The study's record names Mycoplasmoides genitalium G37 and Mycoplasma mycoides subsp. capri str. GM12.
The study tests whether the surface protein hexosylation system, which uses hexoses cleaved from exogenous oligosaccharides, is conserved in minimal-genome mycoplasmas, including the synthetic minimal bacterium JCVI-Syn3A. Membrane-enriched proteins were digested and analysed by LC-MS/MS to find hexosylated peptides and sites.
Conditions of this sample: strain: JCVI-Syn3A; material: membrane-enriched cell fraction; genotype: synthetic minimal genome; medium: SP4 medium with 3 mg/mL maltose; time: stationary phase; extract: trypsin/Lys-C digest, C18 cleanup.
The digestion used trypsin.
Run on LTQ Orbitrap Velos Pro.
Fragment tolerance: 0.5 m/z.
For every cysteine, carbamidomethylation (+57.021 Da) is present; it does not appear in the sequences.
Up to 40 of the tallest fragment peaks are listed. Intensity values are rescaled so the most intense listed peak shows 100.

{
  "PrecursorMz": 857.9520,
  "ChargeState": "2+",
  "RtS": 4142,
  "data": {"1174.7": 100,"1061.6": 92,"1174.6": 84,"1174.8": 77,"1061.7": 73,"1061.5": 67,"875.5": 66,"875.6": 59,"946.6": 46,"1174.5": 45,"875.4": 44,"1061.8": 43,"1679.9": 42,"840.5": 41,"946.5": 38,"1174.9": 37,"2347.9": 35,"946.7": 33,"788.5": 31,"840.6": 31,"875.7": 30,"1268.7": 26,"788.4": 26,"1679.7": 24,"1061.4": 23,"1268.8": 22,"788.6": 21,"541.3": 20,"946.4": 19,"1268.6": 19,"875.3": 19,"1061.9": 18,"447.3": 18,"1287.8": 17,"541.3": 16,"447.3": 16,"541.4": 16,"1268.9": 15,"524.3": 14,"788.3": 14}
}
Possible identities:
1) LANEIIDASNNIGGSVK	probable
Formula: C72H123N21O27
Intensity explained: 32%
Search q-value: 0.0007
Neutral mass: 1713.889 Da
Peak identities: 447.3 -> y5, 788.5 -> y8, 875.5 -> y9, 946.6 -> y10, 1061.6 -> y11, 1174.7 -> y12, 1287.8 -> y13, 541.3 -> b5, 840.5 -> b8, 1268.7 -> b12, 524.3 -> b5-NH3